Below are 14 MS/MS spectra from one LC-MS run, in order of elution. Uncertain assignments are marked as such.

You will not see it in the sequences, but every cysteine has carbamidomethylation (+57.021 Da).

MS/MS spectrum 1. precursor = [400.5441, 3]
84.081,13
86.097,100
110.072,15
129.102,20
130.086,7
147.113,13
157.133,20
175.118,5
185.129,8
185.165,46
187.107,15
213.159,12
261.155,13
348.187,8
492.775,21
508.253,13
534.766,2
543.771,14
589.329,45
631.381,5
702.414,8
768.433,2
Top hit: LASCHTGVIGGK [very high]
Mods: only the fixed ones; Bonds covered: 6 of 11
Ions assigned:
84.08 → imm(K-NH3)
86.10 → imm(L/I)
110.07 → imm(H)
129.10 → y1-H2O
130.09 → y1-NH3
147.11 → y1
157.13 → a2
185.13 → b2
185.17 → VI-CO internal
187.11 → y2-NH3
213.16 → VI internal
261.16 → y3
508.25 → y10++
534.77 → y11-H2O++
543.77 → y11++
631.38 → y7
768.43 → y8

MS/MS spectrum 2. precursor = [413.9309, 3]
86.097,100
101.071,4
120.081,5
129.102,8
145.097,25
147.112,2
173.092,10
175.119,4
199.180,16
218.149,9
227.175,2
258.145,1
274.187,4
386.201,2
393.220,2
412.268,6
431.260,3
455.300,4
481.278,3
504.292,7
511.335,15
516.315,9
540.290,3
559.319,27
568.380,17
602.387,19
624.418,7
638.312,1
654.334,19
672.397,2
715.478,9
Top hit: KNVLIIGAGGVAK [very high]
Mods: none; Bonds covered: 6 of 12
Ions assigned:
86.10 → imm(L/I)
129.10 → y1-H2O
147.11 → y1
199.18 → LI-CO internal
218.15 → y2
227.18 → LI internal
431.26 → y5
455.30 → b4
559.32 → y7
568.38 → b5
672.40 → y8

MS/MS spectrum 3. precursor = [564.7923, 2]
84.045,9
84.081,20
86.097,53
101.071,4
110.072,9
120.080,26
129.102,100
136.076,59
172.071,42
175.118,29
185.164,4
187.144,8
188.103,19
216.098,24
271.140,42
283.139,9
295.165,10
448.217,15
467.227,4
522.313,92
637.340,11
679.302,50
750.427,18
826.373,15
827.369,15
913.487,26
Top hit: NTYLDPLHR [very high]
Mods: none; Bonds covered: 5 of 8
Ions assigned:
86.10 → imm(L/I)
110.07 → imm(H)
136.08 → imm(Y)
175.12 → y1
188.10 → a2
216.10 → b2
522.31 → y4
637.34 → y5
750.43 → y6
913.49 → y7

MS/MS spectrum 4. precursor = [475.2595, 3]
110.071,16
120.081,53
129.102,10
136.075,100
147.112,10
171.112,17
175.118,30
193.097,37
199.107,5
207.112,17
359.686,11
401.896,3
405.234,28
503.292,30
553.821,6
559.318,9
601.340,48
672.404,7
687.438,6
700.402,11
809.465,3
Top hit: GYPTPVHLEALAR [very high]
Mods: none; Bonds covered: 7 of 12
Ions assigned:
110.07 → imm(H)
136.08 → imm(Y)
171.11 → PT-CO internal
175.12 → y1
193.10 → a2
199.11 → PT internal
401.90 → y11+++
405.23 → y7++
503.29 → y9++
553.82 → y10++
559.32 → y5
672.40 → y6
809.47 → y7

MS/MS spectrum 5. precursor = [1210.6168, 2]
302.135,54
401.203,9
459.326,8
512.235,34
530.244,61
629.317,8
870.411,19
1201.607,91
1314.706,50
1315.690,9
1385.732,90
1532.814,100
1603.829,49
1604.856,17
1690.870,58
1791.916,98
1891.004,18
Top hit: SVDVEVTSAFALNQEQQDKLAK [very high]
Mods: none; Bonds covered: 11 of 21
Ions assigned:
302.14 → b3
401.20 → b4
459.33 → y4
512.24 → b5-H2O
530.24 → b5
629.32 → b6
870.41 → b9-H2O
1201.61 → y10
1314.71 → y11
1385.73 → y12
1532.81 → y13
1603.83 → y14
1690.87 → y15
1791.92 → y16
1891.00 → y17

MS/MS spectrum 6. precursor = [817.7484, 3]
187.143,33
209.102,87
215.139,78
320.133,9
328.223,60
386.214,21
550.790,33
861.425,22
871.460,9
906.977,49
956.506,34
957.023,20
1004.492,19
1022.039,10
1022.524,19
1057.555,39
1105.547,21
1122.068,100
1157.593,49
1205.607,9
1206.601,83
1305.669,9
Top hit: HAEAMVAAGATLIDIGGESTRPGAR [high]
Mods: none; Bonds covered: 8 of 24
Ions assigned:
187.14 → TL-CO internal
209.10 → b2
215.14 → TL internal
320.13 → b3-H2O
328.22 → TLI internal
550.79 → y11++
871.46 → y18++
906.98 → y19++
956.51 → y20++
1022.04 → y21++
1057.56 → y22++
1105.55 → b12-H2O
1122.07 → y23++
1157.59 → y24++

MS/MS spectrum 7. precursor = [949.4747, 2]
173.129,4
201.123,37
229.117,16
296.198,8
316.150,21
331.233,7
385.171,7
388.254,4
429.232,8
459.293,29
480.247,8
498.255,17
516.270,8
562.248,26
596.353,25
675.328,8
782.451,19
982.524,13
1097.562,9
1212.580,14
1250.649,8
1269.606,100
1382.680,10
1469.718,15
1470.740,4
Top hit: ISLDSLGDDAESVHQLAK [very high]
Mods: none; Bonds covered: 11 of 17
Ions assigned:
173.13 → a2
201.12 → b2
229.12 → LD internal
296.20 → b3-H2O
316.15 → SLD internal
331.23 → y3
429.23 → b4
459.29 → y4
498.26 → b5-H2O
516.27 → b5
596.35 → y5
782.45 → y7
982.52 → y9
1097.56 → y10
1212.58 → y11
1269.61 → y12
1382.68 → y13
1469.72 → y14

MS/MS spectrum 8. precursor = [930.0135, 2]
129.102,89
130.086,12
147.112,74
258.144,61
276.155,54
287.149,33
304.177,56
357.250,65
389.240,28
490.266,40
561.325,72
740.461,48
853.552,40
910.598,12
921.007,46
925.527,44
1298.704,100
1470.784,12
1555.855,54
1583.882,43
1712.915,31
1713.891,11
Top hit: FRPGLLLLSEGDATLEK [high]
Mods: none; Bonds covered: 6 of 16
Ions assigned:
129.10 → y1-H2O
130.09 → y1-NH3
147.11 → y1
258.14 → y2-H2O
276.16 → y2
287.15 → b2-NH3
304.18 → b2
389.24 → y3
561.33 → y5
910.60 → b8
921.01 → p-H2O++
1298.70 → b12
1470.78 → b14
1555.86 → y15
1583.88 → b15
1712.92 → b16

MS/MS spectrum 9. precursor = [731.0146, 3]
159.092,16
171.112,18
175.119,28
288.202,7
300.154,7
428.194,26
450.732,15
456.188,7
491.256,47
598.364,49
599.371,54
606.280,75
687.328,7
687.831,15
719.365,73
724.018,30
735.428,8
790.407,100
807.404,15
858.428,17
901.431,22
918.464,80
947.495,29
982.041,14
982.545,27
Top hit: GLEASMQEAADGIQALDTQSR [high]
Mods: none; Bonds covered: 8 of 20
Ions assigned:
171.11 → b2
175.12 → y1
300.15 → b3
450.73 → y8-H2O++
491.26 → y4
606.28 → y5
719.37 → y6
790.41 → y7
901.43 → y8-NH3
918.46 → y8

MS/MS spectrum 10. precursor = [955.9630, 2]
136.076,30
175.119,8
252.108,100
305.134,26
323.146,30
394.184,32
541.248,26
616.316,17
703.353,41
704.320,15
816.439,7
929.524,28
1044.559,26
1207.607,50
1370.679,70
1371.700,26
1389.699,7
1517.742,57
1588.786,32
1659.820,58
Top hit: HNAAFYYDLLSPLCAR [very high]
Mods: only the fixed ones; Bonds covered: 11 of 15
Ions assigned:
136.08 → imm(Y)
175.12 → y1
252.11 → b2
305.13 → b3-H2O
323.15 → b3
394.18 → b4
541.25 → b5
616.32 → y5
703.35 → y6
704.32 → b6
816.44 → y7
929.52 → y8
1044.56 → y9
1207.61 → y10
1370.68 → y11
1517.74 → y12
1588.79 → y13
1659.82 → y14

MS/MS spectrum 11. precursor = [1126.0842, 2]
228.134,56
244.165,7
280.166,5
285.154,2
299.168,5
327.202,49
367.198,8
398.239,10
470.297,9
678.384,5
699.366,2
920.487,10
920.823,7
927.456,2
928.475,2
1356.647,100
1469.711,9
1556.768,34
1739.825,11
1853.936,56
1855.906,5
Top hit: LNVAPSISLPMEASYGYITPK [high]
Mods: none; Bonds covered: 8 of 20
Ions assigned:
228.13 → b2
244.17 → y2
285.15 → NVA internal
327.20 → b3
398.24 → b4
678.38 → y6
928.48 → y8
1356.65 → y12
1556.77 → y14
1853.94 → y17

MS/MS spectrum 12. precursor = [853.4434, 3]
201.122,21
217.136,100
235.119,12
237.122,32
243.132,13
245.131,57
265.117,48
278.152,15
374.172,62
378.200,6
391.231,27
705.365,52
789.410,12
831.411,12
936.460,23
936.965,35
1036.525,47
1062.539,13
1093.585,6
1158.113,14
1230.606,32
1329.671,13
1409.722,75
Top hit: MLELSIYEGIPHLLCPVVTDMK [high]
Mods: only the fixed ones; Bonds covered: 7 of 21
Ions assigned:
201.12 → LS internal
217.14 → a2
235.12 → PH internal
243.13 → LE internal
245.13 → b2
278.15 → y2
374.17 → b3
705.37 → y12++
789.41 → y7
936.46 → y16++
936.97 → y16++ isotope
1036.53 → y18++
1409.72 → y12

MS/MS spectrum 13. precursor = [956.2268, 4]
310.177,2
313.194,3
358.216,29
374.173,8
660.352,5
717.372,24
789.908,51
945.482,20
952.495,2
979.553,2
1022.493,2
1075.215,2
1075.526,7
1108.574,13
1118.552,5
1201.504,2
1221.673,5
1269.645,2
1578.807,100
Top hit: ILMLEGTPDMRADDLEVGSTVPEMIEADLKLEYK [low]
Ions assigned:
310.18 → y2
358.22 → b3
374.17 → MLE internal
789.91 → y13++
979.55 → y8
1022.49 → b19++
1221.67 → y10
1578.81 → y13

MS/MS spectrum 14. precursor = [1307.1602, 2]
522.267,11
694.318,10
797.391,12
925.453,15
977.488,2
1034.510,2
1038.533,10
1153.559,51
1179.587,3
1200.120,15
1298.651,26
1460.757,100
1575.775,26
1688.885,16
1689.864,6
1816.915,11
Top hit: VDAFLNHQIDPALMQLIGDEFAR [high]
Mods: none; Bonds covered: 10 of 22
Ions assigned:
522.27 → y4
694.32 → y6
797.39 → b7
925.45 → b8
977.49 → y17++
1034.51 → y18++
1038.53 → b9
1153.56 → b10
1179.59 → y10
1200.12 → y21++
1298.65 → p-NH3++
1460.76 → y13
1575.78 → y14
1688.89 → y15
1816.92 → y16

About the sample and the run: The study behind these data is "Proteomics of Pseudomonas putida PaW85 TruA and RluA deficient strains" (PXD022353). Species: Pseudomonas putida KT2440. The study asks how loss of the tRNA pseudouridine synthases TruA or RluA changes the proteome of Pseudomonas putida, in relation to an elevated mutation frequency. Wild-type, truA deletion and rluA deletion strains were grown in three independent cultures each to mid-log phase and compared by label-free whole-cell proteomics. Sample details: strain: PaW85 (KT2440 isogenic); material: whole cells; genotype: wild type; medium: M9 glucose + casamino acids; time: mid-log phase. For digestion, trypsin was used. Mass spectrometer: LTQ Orbitrap XL.